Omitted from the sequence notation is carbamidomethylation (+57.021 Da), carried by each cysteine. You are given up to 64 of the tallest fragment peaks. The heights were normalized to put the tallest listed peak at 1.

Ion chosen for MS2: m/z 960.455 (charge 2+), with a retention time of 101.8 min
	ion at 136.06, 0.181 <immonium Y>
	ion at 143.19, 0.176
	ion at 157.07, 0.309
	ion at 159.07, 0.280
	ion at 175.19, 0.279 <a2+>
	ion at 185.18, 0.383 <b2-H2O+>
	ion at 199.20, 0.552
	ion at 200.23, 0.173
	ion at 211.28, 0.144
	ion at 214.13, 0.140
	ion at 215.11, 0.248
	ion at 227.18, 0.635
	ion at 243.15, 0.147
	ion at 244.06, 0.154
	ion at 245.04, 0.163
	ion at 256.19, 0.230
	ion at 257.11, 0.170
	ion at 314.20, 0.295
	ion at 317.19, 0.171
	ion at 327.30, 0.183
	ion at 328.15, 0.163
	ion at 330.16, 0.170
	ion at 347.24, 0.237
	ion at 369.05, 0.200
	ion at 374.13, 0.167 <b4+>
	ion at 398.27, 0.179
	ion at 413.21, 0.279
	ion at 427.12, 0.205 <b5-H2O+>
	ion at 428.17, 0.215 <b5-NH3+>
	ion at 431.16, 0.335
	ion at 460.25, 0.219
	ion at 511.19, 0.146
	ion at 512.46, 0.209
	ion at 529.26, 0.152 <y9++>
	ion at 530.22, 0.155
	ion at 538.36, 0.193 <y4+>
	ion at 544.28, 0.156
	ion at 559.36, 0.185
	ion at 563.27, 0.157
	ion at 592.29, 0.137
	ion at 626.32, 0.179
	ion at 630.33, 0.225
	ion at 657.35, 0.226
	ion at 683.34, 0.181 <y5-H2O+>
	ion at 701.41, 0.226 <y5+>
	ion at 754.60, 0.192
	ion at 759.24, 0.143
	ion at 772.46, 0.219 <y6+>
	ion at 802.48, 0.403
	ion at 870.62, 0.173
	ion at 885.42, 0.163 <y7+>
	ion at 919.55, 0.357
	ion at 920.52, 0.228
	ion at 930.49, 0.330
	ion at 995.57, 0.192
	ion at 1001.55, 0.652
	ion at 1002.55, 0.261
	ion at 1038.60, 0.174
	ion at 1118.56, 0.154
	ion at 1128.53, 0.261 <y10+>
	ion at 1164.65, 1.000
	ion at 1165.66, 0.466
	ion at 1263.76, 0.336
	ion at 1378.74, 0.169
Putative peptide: SDGNAAYIAGDLAYYLDK - fairly high
Modifications: none; Elemental formula: C86H126N20O30; Monoisotopic mass: 1918.8949 Da; Explained intensity: 18%; Bonds covered: 7 of 17; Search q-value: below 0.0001; Source protein: Arginine--tRNA ligase (argS, Q9X5M0); Residues: 302-319; Protein's organism: Mycolicibacterium smegmatis; Neutral mass: 1918.895 Da

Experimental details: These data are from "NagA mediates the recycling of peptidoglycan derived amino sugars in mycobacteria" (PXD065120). The origin of the sample is Mycolicibacterium smegmatis. Sample details: material: whole cells; medium: Middlebrook 7H9; time: mid-exponential phase (OD600 0.8); genotype: nagA deletion mutant. Enzyme used for proteolysis: trypsin. These spectra were measured on Orbitrap Fusion. Fragment masses are of low resolution, good to about 0.5 m/z.